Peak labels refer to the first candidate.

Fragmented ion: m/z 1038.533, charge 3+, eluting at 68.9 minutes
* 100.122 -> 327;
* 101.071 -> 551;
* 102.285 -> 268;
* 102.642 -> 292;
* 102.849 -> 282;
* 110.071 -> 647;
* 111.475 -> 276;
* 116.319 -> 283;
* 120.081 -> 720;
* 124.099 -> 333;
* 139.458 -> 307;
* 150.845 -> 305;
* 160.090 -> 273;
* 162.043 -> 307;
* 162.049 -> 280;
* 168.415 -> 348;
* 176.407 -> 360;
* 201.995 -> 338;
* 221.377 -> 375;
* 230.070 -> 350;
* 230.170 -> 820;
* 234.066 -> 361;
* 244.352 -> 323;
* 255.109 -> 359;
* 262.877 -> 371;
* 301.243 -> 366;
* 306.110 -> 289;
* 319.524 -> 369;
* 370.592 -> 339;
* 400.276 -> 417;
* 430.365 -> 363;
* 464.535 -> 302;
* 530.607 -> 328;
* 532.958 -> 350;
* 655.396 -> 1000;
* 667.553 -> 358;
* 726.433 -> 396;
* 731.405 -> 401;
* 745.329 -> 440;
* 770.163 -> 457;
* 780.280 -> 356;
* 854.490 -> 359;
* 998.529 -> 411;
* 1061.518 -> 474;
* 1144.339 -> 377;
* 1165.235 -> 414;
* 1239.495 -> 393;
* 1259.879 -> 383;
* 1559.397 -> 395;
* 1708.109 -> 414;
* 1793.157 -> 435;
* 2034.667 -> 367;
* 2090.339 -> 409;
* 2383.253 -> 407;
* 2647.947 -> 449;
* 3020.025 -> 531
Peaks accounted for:
731.405 y7
1061.518 y11
400.276 b2 +[+229.1629]-VA
655.396 b5 +SPA
726.433 b6 +A
854.490 b7 +Q
301.243 a1
101.071 imm(Q)
110.071 imm(H)
120.081 imm(F)
230.170 whole tag
Best candidate: [+229.1629]-VASPAAQSGAIFMVIENHGASDDRLVSAA
Confidence: 90%
Formula: C131[13C]4H218N37[15N]O44S
Theoretical neutral mass: 3112.5814 Da
Explained intensity: 28%
Bond coverage: 6 of 28
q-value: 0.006
Organism: Cereibacter sphaeroides
Termini: one end was not made by the enzyme
Stretches of unproven order: V1-A2, S3-A5, S8-H18, G19-D22, D23-A29

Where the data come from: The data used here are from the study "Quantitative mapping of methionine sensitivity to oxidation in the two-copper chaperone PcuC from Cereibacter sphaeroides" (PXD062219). Material from Cereibacter sphaeroides was analysed. Experimental condition: material: purified recombinant protein (PcuC). The enzyme used for digestion was trypsin. Data were collected on Q Exactive.